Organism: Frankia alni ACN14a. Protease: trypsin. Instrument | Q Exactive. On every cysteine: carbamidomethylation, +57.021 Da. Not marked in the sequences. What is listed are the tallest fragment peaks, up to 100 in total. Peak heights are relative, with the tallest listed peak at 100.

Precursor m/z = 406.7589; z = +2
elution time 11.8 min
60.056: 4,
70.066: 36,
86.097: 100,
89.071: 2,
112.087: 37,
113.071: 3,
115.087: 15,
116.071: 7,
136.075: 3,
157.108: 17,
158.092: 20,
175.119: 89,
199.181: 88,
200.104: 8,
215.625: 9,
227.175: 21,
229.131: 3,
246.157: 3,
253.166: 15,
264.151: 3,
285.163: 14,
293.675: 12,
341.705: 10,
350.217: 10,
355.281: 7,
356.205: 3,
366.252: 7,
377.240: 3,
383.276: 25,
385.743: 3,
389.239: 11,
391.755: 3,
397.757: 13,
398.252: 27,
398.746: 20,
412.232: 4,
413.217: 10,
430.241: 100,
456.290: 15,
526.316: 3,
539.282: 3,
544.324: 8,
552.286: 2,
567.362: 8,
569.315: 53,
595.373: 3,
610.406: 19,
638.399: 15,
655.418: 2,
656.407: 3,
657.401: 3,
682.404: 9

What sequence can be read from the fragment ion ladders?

The precursor is at m/z 406.7589, its charge is 2+, and its neutral mass is 811.503 Da.

From the C-terminus, the y series, with water plus one proton (19.018) as its origin:
y1 175.119: +156.101 = R
y2 246.157: +71.038 = A
y4 430.241: +184.084 = perhaps P + S (order unknown)
What remains between the final y ion and the whole peptide (MH+)? 382.27 = a stretch of undetermined residues

The b series is read from the N-terminus and starts from a proton (1.007):
b2 227.175: +226.168 = a gap consistent with L/I + L/I
b3 383.276: +156.101 = R
b5 567.362: +184.086 = perhaps P + S (order unknown)
b6 638.399: +71.037 = A
From the end of the b ladder to the whole peptide (MH+, less water): 156.10 = R

Sequence with mass gaps: [226.168 Da]R[184.086 Da]AR.

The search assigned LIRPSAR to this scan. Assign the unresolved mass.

226.168 Da is LI, whose residues add up to 226.168.
184.086 Da is PS, whose residues add up to 184.085.
Its calculated mass is 811.503 Da, and the precursor gives 811.503.

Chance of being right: 0.95
Assigned peaks:
mz,ion
70.07,P immonium
86.10,L/I immonium
112.09,R-NH3 immonium
157.11,y1-H2O
158.09,y1-NH3
175.12,y1
199.18,a2
215.63,y4++
227.18,b2
229.13,y2-NH3
246.16,y2
285.16,y5-NH3++
293.68,y5++
341.71,y6-NH3++
350.22,y6++
355.28,a3
366.25,b3-NH3
383.28,b3
397.76,parent-H2O++
412.23,y4-H2O
413.22,y4-NH3
430.24,y4
567.36,b5
569.32,y5-NH3
610.41,a6
638.40,b6
682.40,y6-NH3